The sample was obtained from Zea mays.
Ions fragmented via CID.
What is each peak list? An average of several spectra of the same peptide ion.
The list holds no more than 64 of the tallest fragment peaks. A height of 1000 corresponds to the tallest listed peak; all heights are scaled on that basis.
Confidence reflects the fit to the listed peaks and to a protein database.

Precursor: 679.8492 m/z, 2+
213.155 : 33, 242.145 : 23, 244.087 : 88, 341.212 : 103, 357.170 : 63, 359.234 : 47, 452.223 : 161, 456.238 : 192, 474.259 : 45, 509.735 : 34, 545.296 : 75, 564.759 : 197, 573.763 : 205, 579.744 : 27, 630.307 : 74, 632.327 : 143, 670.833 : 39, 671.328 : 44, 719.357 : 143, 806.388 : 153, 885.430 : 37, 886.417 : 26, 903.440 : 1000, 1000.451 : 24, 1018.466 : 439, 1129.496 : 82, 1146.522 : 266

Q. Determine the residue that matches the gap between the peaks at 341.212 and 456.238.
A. The match is aspartate (D): gap 115.026, residue mass 115.027.

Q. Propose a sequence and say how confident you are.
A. VIQDPSSSADALR - confident, 99%

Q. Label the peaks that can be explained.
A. b2 (213.155); IQ internal (242.145); QD internal (244.087); b3 (341.212); IQD internal (357.170); y3 (359.234); y9^2 (452.223); b4 (456.238); y4 (474.259); y10^2 (509.735); y5 (545.296); y11-H2O^2 (564.759); y11^2 (573.763); y12^2 (630.307); y6 (632.327); precursor-H2O^2 (670.833); precursor-NH3^2 (671.328); y7 (719.357); y8 (806.388); y9-NH3 (886.417); y9 (903.440); b10 (1000.451); y10 (1018.466); y11-NH3 (1129.496); y11 (1146.522)

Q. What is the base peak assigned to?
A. The ion y9 accounts for m/z 903.440: the last 9 residues (PSSSADALR), charge 1+.

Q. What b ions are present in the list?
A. b2, b3, b4 and b10.